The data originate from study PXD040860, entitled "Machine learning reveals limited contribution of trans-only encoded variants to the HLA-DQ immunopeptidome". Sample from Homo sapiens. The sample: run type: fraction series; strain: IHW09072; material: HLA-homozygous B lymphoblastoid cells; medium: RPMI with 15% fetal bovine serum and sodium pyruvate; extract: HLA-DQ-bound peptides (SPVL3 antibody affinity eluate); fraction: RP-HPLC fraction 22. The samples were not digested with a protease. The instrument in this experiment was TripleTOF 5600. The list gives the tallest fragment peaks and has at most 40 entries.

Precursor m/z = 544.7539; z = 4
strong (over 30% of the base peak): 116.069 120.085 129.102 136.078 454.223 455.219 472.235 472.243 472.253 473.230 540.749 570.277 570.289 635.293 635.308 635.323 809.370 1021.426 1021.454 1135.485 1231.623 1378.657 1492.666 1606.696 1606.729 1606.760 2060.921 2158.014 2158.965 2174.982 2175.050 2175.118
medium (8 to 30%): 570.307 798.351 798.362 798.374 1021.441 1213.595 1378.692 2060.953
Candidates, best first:
* DDKIYYFFREDNPDKNP [0.99]
Modified residues: none
Elemental formula: C99H138N24O32
Theoretical neutral mass: 2174.9909 Da
Precursor mass error: -2.0 ppm
Explained intensity: 39%
Backbone bonds with an ion: 8 of 16
From protein: Semaphorin-7A (SEMA7A, O75326)
Species: Homo sapiens
Measured neutral mass: 2174.986 Da
Residues the ladder does not order: D2-I4, F7-D11, D14-N16
Labelled peaks:
y1 +P 116.069
y4 +DKN 473.230
y5 +P 570.289
y11 1378.657
y16 2060.953
b4 472.243
b5 +Y 635.308
b6 +Y 798.362
b11 1492.666
b12 +N 1606.729
b16 2060.921
b4-H2O 454.223
b4-NH3 455.219
immonium Y 136.078